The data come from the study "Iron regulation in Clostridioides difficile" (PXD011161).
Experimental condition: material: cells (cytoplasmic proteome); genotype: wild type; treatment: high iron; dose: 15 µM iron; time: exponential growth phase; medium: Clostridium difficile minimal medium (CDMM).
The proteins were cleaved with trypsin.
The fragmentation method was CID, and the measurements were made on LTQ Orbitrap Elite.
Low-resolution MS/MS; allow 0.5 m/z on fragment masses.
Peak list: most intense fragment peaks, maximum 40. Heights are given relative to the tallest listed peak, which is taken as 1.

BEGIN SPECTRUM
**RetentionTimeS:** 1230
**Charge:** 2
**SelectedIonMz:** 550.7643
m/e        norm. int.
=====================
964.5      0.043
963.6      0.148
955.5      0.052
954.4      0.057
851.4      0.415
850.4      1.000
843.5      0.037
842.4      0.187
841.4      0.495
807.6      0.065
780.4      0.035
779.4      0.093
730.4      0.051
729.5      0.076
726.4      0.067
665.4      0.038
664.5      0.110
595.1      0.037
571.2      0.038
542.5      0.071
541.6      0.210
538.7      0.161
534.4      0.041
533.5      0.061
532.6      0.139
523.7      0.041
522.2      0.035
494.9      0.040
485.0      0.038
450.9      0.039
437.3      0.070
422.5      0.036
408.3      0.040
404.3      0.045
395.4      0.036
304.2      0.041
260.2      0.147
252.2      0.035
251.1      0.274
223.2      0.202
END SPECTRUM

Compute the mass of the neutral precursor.
It is 1099.514 Da, since (m/z − 1.00728) × 2 gives that value.

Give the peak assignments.
- 260.2: y(2) +LK
- 664.5: y(6)
- 779.4: y(7) +D
- 850.4: y(8) +A
- 963.6: y(9) +I
- 251.1: b(2) +HI
- 437.3: b(4) +AD
- 726.4: b(7) +SSD
- 841.4: b(8) +D
- 954.4: b(9) +L
- 304.2: b(3)-H2O
- 223.2: a(2)
- 541.6: precursor-H2O++
- 665.4: y(6) isotope
- 780.4: y(7) isotope
- 842.4: b(8) isotope
- 851.4: y(8) isotope
- 964.5: y(9) isotope

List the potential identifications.
HIADSSDDLK
Reliability: 99%

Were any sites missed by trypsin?
None present.

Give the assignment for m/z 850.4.
The annotation at m/z 850.4 is y(8), which stands for the last 8 residues (ADSSDDLK), charge 1+.